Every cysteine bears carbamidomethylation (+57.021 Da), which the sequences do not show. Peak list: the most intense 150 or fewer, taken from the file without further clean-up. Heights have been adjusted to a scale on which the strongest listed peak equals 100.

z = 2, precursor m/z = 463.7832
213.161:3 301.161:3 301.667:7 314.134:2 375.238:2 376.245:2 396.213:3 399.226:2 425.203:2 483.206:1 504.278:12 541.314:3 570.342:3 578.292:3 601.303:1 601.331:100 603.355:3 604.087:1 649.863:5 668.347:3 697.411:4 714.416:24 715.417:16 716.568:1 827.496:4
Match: VIIPESLR
Estimated confidence: probable
Monoisotopic mass: 925.5597 Da; Error: -8.4 ppm; Intensity explained: 77%; Organism: Flavobacterium johnsoniae
Fragment assignments: 213.161: b2, 314.134: int. PES, 375.238: y3, 504.278: y4, 601.331: y5, 714.416: y6, 715.417: y6 M+1, 827.496: y7

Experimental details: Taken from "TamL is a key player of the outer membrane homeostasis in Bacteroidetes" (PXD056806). Taxonomy: Flavobacterium johnsoniae. Sample conditions: medium: CYE medium. The digestion used trypsin. Mass spectrometer: timsTOF Pro.